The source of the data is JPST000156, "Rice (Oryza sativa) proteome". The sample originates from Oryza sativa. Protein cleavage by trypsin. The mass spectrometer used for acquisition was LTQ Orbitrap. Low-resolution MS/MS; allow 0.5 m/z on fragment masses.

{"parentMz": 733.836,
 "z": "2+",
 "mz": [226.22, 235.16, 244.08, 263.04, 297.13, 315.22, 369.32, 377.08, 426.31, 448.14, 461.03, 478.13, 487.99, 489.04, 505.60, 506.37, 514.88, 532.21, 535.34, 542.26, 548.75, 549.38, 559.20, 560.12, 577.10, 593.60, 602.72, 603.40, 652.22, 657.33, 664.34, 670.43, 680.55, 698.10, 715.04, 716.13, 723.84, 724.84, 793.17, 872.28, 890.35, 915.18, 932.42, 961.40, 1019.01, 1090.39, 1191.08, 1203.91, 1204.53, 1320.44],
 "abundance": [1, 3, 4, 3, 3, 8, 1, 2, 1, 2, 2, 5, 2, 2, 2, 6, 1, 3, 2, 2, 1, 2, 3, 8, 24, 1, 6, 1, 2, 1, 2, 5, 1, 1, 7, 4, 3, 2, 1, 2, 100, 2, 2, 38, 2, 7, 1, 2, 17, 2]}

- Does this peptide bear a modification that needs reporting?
  No modification to report.

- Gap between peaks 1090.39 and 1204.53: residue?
  The spacing comes out at 114.14. That corresponds to asparagine (N), residue mass 114.04.

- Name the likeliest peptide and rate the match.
  1) YVNEAPEESTAEK (0.99)

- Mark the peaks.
  235.16 -> a2; 263.04 -> b2; 377.08 -> b3; 478.13 -> a4; 487.99 -> b4-H2O; 489.04 -> b4-NH3; 506.37 -> b4; 535.34 -> y5; 559.20 -> b5-H2O; 560.12 -> b5-NH3; 577.10 -> b5; 602.72 -> y11^2; 664.34 -> y6; 890.35 -> y8; 961.40 -> y9; 1090.39 -> y10; 1204.53 -> y11; 1320.44 -> b12

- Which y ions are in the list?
  y5, y6, y8, y9, y10 and y11.

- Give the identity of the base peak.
  Assignment for m/z 890.35: y8, i.e. the last 8 residues (PEESTAEK), charge 1+.

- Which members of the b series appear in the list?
  b2, b3, b4, b5 and b12.

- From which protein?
  NAC2 protein-like (P0498E12.103, B9FZ60), residues 497 to 509.